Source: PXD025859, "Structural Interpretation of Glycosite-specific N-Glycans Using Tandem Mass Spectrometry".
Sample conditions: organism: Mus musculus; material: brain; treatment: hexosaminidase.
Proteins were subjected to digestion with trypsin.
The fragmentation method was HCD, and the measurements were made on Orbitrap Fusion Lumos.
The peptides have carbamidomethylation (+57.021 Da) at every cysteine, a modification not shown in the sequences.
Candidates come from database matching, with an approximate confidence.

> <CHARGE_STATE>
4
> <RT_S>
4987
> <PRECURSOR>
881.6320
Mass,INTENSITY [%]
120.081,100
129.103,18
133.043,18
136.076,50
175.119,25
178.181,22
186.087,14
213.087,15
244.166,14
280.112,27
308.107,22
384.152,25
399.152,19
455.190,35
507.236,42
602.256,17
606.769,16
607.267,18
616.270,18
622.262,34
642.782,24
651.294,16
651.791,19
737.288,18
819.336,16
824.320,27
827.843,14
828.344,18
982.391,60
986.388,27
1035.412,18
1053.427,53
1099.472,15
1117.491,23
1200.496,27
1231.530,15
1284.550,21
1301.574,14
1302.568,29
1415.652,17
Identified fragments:
175.12 → y1 +R
507.24 → y4 +ATC
622.26 → y5 +D
737.29 → y6 +D
824.32 → y7 +S
982.39 → y9 +TG
1053.43 → y10 +A
1200.50 → y11 +F
827.84 → y16^2+
1117.49 → b10
1231.53 → b11 +N
616.27 → b11^2+
1302.57 → b12 +A
651.79 → b12^2+
1415.65 → b13 +I
1035.41 → y10-H2O
819.34 → y16-NH3^2+
213.09 → b2-H2O
986.39 → b9-H2O
1099.47 → b10-H2O
607.27 → b11-H2O^2+
1284.55 → b12-H2O
642.78 → b12-H2O^2+
186.09 → int. NA
280.11 → int. CF-CO
308.11 → int. CF
384.15 → int. PN[+0.9840]GN
455.19 → int. PN[+0.9840]GNA
602.26 → int. PN[+0.9840]GNAF
120.08 → imm(F)
133.04 → imm(C(cam))
828.34 → y16^2+ iso1
Proposed sequence: Q[+0.9840]TFTGHESDINAICFFPN[+0.9840]GNAFATGSDDATCR
Probability correct: 0.65
Not ruled out: Q[+0.9840]TFTGHESDINAICFFPNGN[+0.9840]AFATGSDDATCR (confidence 0.10); QTFTGHESDIN[+0.9840]AICFFPN[+0.9840]GNAFATGSDDATCR (confidence 0.10)
The peaks do not settle the modification site.
Precursor neutral mass: 3522.499 Da